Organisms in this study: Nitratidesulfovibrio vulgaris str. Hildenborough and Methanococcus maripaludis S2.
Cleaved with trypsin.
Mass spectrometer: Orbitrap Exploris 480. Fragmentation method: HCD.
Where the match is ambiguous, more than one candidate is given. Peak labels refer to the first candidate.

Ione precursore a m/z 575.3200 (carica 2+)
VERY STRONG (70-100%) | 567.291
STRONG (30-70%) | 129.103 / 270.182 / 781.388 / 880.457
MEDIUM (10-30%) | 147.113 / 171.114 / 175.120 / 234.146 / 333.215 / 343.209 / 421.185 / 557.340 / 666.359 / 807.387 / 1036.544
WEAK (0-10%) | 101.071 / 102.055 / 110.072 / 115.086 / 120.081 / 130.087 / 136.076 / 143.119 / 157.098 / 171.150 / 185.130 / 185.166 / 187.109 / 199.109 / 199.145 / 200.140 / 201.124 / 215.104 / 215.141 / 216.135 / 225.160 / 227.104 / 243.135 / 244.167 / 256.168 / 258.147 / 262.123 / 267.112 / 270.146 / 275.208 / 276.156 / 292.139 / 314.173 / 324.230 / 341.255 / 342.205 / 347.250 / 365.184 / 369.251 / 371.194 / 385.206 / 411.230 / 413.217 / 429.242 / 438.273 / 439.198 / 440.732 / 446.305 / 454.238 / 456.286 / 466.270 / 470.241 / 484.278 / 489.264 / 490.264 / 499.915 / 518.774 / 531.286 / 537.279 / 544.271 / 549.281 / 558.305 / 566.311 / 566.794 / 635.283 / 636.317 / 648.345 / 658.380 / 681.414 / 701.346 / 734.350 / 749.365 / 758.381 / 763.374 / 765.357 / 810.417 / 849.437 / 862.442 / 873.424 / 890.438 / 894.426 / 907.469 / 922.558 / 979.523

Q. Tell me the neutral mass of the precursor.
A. 1148.625 Da. Working: subtract the proton mass 1.00728 from the m/z, then multiply by 2.

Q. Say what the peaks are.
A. 102.055 imm(E) | 110.072 imm(H) | 129.103 y(1)-H2O | 130.087 y(1)-NH3 | 143.119 a(2) | 147.113 y(1) | 157.098 internal GV | 171.114 b(2) | 171.150 internal VV-CO | 187.109 internal VD-CO | 199.145 internal VV | 215.104 internal VD | 256.168 internal GVV | 258.147 y(2)-H2O | 267.112 internal HE | 270.182 b(3) | 276.156 y(2) | 292.139 internal PGH | 314.173 internal VVD | 341.255 a(4) | 369.251 b(4) | 371.194 internal GVVD | 413.217 y(3) | 421.185 internal PGHE | 440.732 y(8)++ | 456.286 a(5) | 466.270 b(5)-H2O | 470.241 y(4) | 484.278 b(5) | 490.264 y(9)++ | 518.774 y(10)++ | 549.281 y(5)-H2O | 566.311 precursor-H2O++ | 567.291 y(5) | 648.345 y(6)-H2O | 666.359 y(6) | 763.374 y(7)-H2O | 781.388 y(7) | 862.442 y(8)-H2O | 880.457 y(8) | 979.523 y(9) | 1036.544 y(10)

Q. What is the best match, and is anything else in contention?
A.
#1 LGVVDVPGHEK (prob. 99%)

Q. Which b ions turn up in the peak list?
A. b2, b3, b4 and b5.

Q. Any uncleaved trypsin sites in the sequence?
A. No.

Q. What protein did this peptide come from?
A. Selenocysteine-specific elongation factor (selB, Q72ER9, Nitratidesulfovibrio vulgaris), residues 55 to 65.